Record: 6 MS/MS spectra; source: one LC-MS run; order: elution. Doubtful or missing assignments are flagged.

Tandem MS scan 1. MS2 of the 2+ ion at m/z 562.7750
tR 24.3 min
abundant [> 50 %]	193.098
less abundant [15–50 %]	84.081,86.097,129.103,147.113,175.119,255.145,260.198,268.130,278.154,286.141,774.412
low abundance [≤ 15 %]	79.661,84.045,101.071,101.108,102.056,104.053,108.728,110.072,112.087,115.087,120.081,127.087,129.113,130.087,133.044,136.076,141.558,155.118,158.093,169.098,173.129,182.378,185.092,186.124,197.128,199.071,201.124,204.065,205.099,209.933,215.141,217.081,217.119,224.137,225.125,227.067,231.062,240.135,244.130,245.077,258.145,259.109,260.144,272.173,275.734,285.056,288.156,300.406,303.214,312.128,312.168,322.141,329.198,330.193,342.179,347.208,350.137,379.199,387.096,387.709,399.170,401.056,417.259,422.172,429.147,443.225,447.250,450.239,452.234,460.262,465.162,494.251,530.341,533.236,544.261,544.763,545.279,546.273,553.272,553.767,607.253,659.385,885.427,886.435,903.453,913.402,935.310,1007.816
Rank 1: GYEDEINKR at M+1
Confidence in the match: firm
Mods: none
Ions assigned:
84.045 → Imm-E-H2O
84.081 → Imm-K-NH3
86.097 → Imm-L/I
101.108 → Imm-K
102.056 → Imm-E
112.087 → Imm-R-NH3
129.113 → Imm-R
136.076 → Imm-Y
158.093 → y(1)-NH3
175.119 → y(1)
193.098 → a(2)
303.214 → y(2)
322.141 → a(3)
330.193 → y(5) 2+
350.137 → b(3)
379.199 → y(6)-NH3 2+
387.709 → y(6) 2+
417.259 → y(3)
443.225 → y(7)-H2O 2+
452.234 → y(7) 2+
465.162 → b(4)
530.341 → y(4)
553.272 → prec-H2O 2+
659.385 → y(5)
774.412 → y(6)
886.435 → y(7)-NH3
903.453 → y(7)

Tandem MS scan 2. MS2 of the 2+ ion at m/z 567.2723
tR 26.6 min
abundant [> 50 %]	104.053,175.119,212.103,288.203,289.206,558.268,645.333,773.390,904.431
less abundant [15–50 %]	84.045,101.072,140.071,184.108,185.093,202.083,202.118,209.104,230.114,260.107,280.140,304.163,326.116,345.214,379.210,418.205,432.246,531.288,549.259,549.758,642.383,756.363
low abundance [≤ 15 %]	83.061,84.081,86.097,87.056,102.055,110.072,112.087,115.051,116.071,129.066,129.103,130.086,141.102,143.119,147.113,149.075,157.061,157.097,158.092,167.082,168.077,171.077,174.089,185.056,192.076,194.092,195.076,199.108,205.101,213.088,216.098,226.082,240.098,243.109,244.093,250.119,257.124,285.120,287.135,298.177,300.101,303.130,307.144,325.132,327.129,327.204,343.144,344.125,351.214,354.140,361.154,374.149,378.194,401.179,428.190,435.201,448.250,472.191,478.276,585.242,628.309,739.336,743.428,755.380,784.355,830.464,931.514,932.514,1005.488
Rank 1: unidentified

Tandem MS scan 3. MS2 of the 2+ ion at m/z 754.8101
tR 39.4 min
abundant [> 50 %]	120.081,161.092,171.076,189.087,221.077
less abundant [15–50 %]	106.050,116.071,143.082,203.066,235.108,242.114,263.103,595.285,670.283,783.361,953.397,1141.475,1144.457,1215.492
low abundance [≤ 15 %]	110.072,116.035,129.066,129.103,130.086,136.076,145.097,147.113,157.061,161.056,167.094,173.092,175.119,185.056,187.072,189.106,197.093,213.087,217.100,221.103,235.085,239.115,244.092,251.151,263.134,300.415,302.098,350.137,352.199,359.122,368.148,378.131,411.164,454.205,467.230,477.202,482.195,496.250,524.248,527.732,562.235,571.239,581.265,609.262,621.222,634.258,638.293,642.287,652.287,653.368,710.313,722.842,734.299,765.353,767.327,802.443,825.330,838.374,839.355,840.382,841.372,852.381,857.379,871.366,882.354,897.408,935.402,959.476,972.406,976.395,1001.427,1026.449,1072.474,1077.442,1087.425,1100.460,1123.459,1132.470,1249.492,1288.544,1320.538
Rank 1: STAGDTHLGGEDFDS
Confidence in the match: firm
Mods: none; Peptide ends: one end was not made by the enzyme
Ions assigned:
106.050 → y(1)
110.072 → Imm-H
120.081 → Imm-F
129.066 → internal AG
145.097 → internal TA-CO
161.092 → a(2)
171.076 → b(2)-H2O
173.092 → internal TA
187.072 → internal GE
189.087 → b(2)
203.066 → y(2)-H2O
221.077 → y(2)
221.103 → internal TH-H2O
235.108 → internal DF-CO
239.115 → internal TH
242.114 → b(3)-H2O
244.092 → internal AGD
251.151 → internal HL
263.103 → internal DF
302.098 → internal GED
350.137 → y(3)-H2O
352.199 → internal THL
359.122 → internal GGED
368.148 → y(3)
378.131 → internal DFD
411.164 → internal GDTH
562.235 → b(12)-H2O 2+
571.239 → b(12) 2+
642.287 → a(7)
670.283 → b(7)
765.353 → b(8)-H2O
783.361 → b(8)
839.355 → y(8)
840.382 → b(9)
897.408 → b(10)
976.395 → y(9)
1026.449 → b(11)
1077.442 → y(10)
1123.459 → b(12)-H2O
1141.475 → b(12)
1249.492 → y(12)
1288.544 → b(13)
1320.538 → y(13)

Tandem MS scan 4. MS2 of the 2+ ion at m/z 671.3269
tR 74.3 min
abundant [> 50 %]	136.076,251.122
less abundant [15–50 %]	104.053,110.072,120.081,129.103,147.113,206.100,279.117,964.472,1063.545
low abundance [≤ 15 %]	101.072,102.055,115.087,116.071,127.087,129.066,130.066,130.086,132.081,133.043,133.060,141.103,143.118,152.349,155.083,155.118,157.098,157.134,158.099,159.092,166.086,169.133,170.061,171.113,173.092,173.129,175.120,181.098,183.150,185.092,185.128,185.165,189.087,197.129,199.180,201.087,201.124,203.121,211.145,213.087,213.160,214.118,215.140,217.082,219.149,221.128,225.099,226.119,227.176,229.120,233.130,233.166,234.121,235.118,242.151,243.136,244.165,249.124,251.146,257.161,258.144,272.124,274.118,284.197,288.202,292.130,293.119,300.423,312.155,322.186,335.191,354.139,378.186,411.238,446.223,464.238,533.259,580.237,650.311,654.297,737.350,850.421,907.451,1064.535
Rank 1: no reliable match

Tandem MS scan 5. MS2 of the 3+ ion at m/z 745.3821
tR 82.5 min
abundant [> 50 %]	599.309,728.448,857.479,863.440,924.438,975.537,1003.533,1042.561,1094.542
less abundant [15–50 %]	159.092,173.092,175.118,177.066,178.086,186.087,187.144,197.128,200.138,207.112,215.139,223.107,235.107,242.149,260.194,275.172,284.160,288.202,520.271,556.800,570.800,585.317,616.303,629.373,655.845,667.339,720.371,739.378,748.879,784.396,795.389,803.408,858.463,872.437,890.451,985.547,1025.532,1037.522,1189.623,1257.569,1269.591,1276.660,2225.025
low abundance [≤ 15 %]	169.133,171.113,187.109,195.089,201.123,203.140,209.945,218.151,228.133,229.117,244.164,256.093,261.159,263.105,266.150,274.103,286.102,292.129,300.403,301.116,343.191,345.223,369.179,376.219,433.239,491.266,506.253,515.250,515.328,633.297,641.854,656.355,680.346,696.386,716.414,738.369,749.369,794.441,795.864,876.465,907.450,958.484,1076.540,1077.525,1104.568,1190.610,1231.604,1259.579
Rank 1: unknown

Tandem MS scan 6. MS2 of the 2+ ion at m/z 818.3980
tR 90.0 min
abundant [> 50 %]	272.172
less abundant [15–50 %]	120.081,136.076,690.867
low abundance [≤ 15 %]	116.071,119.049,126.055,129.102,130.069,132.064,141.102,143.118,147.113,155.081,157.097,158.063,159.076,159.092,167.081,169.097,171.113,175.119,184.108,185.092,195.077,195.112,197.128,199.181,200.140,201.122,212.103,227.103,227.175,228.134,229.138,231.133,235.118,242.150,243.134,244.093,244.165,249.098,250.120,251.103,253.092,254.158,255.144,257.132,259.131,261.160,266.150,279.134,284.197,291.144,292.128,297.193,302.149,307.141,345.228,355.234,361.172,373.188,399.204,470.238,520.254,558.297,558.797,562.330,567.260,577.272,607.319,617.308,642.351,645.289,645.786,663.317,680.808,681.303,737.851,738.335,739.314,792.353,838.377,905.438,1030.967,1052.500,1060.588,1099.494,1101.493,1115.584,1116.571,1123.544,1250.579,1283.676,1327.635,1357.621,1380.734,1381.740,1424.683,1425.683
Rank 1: NPPGFAFVE(me)FEDPR
Confidence in the match: tentative
Competing matches: NPPGFAFVEFED(me)PR (speculative); NPPGFAFVEFE(me)DPR (speculative)
Ions assigned (first sequence):
120.081 → Imm-F
175.119 → y(1)
184.108 → a(2)
195.077 → b(2)-NH3
212.103 → b(2)
255.144 → y(2)-NH3
272.172 → y(2)
291.144 → b(3)-H2O
292.128 → b(3)-NH3
302.149 → internal PGF
373.188 → internal PGFA
399.204 → internal PPGF
470.238 → internal PPGFA
520.254 → internal PGFAF
567.260 → b(6)-NH3
617.308 → internal PPGFAF
663.317 → y(5)
905.438 → y(7)
1052.500 → y(8)
1123.544 → y(9)
1327.635 → y(11)
1424.683 → y(12)
1425.683 → y(12) isotope

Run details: The sample: organism: Leucoraja erinacea (little skate); material: ampullae of Lorenzini hydrogel; extract: tryptic digest, MCX solid phase extraction. Digestion enzyme: trypsin. Fragmentation | HCD.